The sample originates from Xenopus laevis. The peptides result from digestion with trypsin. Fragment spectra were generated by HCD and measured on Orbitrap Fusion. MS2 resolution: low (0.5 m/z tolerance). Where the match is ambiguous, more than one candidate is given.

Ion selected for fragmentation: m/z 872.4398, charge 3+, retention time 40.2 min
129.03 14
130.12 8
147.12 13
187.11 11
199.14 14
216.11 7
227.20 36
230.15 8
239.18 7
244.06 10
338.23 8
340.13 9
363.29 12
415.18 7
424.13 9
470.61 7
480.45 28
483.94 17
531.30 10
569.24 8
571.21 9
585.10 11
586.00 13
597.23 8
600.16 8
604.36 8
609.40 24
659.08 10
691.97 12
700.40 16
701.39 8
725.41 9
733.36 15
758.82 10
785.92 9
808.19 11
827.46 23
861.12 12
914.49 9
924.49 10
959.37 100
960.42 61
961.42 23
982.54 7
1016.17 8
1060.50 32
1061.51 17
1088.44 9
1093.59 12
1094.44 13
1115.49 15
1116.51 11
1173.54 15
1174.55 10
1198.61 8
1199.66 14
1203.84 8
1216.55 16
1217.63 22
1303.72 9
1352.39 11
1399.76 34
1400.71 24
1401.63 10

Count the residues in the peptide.
Residue count: 23.

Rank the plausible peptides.
#1 KQVQTLESSNTPELTPEEQLSEK (99%)

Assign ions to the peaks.
147.12 is y1 +K; 363.29 is y3 +SE; 604.36 is y5 +QL; 733.36 is y6 +E; 480.45 is y8++ +PE; 1060.50 is y9 +T; 1173.54 is y10 +L; 1399.76 is y12 +PE; 700.40 is y12++; 808.19 is y14++ +NT; 1016.17 is y18++; 827.46 is b7; 914.49 is b8 +S; 1115.49 is b10 +SN; 1216.55 is b11 +T; 338.23 is b3-H2O; 1198.61 is b11-H2O; 129.03 is y1-H2O or b2++; 959.37 is y8 or y17++; 1061.51 is y9 isotope; 1116.51 is b10 isotope; 1174.55 is y10 isotope; 1400.71 is y12 isotope

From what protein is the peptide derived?
Eukaryotic translation initiation factor 3 30 kDa subunit (XELAEV_18018480mg, A0A974HTG4), residues 86 to 108 (not unique: other genes encoding it, 2).

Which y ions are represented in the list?
y1, y3, y5, y6, y8, y9, y10, y12, y14 and y18.